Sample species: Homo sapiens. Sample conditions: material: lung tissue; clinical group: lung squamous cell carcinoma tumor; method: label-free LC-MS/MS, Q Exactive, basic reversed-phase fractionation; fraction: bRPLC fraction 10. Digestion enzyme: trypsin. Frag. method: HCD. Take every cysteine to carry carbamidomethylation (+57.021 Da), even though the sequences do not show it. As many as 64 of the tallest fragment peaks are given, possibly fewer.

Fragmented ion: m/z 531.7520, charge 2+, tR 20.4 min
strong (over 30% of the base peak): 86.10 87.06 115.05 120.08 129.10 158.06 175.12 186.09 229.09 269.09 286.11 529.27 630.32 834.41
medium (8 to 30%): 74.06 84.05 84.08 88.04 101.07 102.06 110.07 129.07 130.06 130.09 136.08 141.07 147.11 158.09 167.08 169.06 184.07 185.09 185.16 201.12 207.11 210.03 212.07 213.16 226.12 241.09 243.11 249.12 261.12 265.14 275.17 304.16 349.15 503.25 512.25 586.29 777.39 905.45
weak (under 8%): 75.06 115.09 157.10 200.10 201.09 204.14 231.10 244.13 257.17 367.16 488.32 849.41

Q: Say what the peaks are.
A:
ion	m/z
T immonium	74.06
E-H2O immonium	84.05
N immonium	87.06
Q immonium	101.07
E immonium	102.06
F immonium	120.08
AG internal	129.07
a1	130.06
b1	158.06
y1-NH3	158.09
y1	175.12
b2-NH3	212.07
PQ internal	226.12
b2	229.09
FT internal	249.12
y4(2+)	265.14
b3-NH3	269.09
b3	286.11
y2	304.16
y4-NH3	512.25
y4	529.27
y5	630.32
y6	777.39
y7	834.41
y8	905.45

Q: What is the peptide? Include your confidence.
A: [Carbamyl]-NAGFTPQER
Est. probability: 99%

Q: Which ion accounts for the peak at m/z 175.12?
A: m/z: 175.12 | Ion: y1 | Description: the last residue (R), charge 1+